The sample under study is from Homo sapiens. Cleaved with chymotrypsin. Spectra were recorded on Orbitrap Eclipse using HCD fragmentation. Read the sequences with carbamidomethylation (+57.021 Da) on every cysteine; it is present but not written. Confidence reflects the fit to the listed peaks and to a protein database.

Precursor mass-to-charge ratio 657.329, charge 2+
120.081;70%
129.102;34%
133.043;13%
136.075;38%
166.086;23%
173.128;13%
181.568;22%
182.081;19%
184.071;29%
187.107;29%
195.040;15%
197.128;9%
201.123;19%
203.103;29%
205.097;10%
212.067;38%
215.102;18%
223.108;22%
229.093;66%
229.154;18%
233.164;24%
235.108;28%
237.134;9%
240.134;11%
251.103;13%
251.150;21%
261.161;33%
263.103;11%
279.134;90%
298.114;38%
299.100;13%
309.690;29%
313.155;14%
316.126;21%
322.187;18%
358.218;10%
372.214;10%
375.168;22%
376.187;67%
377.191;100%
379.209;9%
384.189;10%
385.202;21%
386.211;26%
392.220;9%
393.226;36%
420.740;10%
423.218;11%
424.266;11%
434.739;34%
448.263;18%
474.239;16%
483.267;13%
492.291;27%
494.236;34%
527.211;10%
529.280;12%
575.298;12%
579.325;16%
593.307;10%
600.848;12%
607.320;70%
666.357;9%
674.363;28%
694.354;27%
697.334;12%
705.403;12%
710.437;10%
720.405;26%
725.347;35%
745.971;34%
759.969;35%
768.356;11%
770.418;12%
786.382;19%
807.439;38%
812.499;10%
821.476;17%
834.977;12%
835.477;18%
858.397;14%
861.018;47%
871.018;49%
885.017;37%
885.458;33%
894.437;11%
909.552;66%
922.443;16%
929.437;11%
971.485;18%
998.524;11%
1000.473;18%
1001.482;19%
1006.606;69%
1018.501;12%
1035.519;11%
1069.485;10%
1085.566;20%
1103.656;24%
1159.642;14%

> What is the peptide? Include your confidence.
NNSLDVAAHLPY, almost certain, 99%

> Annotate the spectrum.
- y1, 182.081
- y2, 279.134
- y3, 392.220
- y4, 529.280
- y7, 770.418
- y8, 885.458
- y9, 998.524
- y10, 1085.566
- b2, 229.093
- b3, 316.126
- b9, 922.443
- b10, 1035.519
- b2-NH3, 212.067
- b3-H2O, 298.114
- b3-NH3, 299.100
- b5-NH3, 527.211
- b8-NH3, 768.356
- b10-NH3, 1018.501
- immonium Y, 136.075

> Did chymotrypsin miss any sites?
The missed-cleavage count is 1, with no cut after L4.

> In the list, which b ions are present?
b2, b3, b9 and b10.

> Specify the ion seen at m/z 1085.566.
Assignment for m/z 1085.566: y10, i.e. the last 10 residues (SLDVAAHLPY), charge 1+.